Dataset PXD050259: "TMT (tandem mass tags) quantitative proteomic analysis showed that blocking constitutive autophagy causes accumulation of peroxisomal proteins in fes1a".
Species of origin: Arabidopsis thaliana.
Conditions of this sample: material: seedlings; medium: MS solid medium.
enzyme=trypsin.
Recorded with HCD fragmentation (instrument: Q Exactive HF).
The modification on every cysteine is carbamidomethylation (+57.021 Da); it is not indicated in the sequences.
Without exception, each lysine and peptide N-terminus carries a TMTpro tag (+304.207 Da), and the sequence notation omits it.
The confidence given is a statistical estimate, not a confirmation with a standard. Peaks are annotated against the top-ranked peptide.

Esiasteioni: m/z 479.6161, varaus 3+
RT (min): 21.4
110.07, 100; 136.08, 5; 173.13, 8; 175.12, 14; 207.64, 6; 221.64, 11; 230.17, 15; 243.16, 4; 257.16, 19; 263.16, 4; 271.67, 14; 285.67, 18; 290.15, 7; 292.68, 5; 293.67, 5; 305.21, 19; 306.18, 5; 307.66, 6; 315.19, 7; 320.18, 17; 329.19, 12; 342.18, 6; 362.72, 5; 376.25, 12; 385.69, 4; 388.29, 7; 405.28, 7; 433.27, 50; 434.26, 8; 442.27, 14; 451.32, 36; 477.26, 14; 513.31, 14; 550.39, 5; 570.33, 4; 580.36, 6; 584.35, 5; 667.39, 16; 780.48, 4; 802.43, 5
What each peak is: 110.07 = H immonium, 285.67 = b2^2+, 305.21 = whole tag, 320.18 = b3-H2O^2+, 329.19 = b3^2+, 405.28 = a1, 433.27 = b1, 434.26 = y5^2+, 451.32 = y1, 570.33 = b2, 580.36 = y2, 667.39 = y3, 780.48 = y4
Sequence: QHSLSEK, probability 0.99
Theoretical neutral mass: 1435.8280 Da
Matched intensity: 57%
Bonds covered: 6 of 6
Observed mass: 1435.826 Da
Order not shown by the fragments: none